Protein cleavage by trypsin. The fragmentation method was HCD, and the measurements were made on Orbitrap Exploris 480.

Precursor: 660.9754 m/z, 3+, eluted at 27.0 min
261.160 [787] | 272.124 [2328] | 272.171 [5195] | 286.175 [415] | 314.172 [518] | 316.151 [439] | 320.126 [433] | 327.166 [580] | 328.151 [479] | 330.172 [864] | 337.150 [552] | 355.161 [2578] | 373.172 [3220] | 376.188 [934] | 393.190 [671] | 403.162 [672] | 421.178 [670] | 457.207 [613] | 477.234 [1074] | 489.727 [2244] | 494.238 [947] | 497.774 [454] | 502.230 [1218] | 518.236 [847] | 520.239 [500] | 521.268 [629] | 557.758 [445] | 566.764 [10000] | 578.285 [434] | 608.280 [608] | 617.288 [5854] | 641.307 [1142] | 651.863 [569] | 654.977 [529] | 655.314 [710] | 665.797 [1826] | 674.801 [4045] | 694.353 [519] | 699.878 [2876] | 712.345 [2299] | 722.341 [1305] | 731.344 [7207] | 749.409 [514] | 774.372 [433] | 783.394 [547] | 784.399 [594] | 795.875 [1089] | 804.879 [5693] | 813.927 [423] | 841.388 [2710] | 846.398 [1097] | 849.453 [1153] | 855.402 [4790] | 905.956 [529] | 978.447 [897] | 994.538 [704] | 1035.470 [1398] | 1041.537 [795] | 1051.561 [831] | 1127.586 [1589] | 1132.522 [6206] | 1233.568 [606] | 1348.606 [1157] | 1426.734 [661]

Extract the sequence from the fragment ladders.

The neutral mass is 1979.904 Da for the 3+ precursor at m/z 660.9754.

y ions, from the C-terminus, starting at water plus a proton (19.018):
y? 393.190: +374.172 = a gap (residues unknown)
y? 494.238: +101.048 = T
y? 641.307: +147.069 = F
y? 712.345: +71.038 = A
y? 841.388: +129.043 = E
y? 978.447: +137.059 = H
y? 1035.470: +57.023 = G
y? 1132.522: +97.052 = P
y? 1233.568: +101.046 = T
y? 1348.606: +115.038 = D
Delta mass, final y ion to intact peptide (MH+): 632.31 = a gap (residues unknown)

Reading the b ions from the N-terminus, with a proton (1.007) as the start:
b? 272.124: +271.117 = a gap (could be D + R, in either order)
b? 373.172: +101.048 = T
b? 520.239: +147.067 = F

Joining the ladders at b 520.239 and y 1348.606: 113.07 = L/I

Putting the steps together: [gap 271.117]TFLDTPGHEAFT[gap 374.172]. This is not a full sequence. Any L could be I.

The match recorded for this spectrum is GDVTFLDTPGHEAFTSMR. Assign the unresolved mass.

The gap of 271.117 is GDV, calculated 271.117.
The gap of 374.172 is SMR, calculated 374.174.
Calculated mass 1979.905 Da; observed 1979.904 Da.

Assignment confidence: 99%
Explained peaks: {"y3+": 393.19, "y4+": 494.24, "y5+": 641.31, "y6+": 712.35, "y7+": 841.39, "y8+": 978.45, "y8++": 489.73, "y9+": 1035.47, "y9++": 518.24, "y10+": 1132.52, "y10++": 566.76, "y11+": 1233.57, "y11++": 617.29, "y12+": 1348.61, "y12++": 674.80, "y13++": 731.34, "y14++": 804.88, "y15++": 855.40, "b3+": 272.12, "b4+": 373.17, "b5+": 520.24, "y10-H2O++": 557.76, "y11-H2O++": 608.28, "y12-H2O++": 665.80, "y13-H2O++": 722.34, "y14-H2O++": 795.88, "y15-H2O++": 846.40, "b4-H2O+": 355.16, "b5-H2O+": 502.23, "p-H2O+++": 654.98, "int FL": 261.16, "int DVT": 316.15, "int TSM": 320.13, "int FLD": 376.19, "int TFLD": 477.23, "p-H2O+++ isotope": 655.31}